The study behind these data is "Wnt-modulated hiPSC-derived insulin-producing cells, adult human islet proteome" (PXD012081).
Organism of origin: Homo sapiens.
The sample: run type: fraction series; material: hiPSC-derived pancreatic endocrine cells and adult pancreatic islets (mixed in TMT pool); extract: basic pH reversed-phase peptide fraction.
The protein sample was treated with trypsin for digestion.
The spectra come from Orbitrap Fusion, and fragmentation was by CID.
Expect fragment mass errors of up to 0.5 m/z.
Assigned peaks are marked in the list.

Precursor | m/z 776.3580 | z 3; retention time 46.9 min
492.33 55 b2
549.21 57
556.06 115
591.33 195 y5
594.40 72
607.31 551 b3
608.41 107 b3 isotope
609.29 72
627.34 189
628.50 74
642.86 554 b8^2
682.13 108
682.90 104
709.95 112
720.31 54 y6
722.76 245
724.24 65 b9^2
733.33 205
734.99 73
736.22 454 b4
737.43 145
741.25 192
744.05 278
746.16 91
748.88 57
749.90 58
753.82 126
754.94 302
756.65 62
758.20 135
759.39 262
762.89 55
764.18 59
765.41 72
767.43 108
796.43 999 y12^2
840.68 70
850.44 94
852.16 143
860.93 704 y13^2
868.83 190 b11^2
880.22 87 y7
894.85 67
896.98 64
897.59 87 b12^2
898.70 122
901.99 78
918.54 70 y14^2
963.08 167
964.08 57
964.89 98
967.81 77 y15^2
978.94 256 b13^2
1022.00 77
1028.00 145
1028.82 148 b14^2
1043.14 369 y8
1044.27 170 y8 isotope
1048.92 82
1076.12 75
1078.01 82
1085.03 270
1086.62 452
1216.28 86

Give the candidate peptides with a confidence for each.
(tmt)-YVDEYRNDYC(cam)EGYVPR - 99%

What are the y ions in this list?
y5, y6, y7, y8, y12, y13, y14 and y15.

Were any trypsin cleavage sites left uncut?
The peptide has 1, after R6.

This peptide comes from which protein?
Dual specificity protein kinase CLK4 (CLK4, Q9HAZ1), residues 72 to 87.

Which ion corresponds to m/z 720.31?
The peak at m/z 720.31 is the ion y6, which here means the last 6 residues (EGYVPR), charge 1+.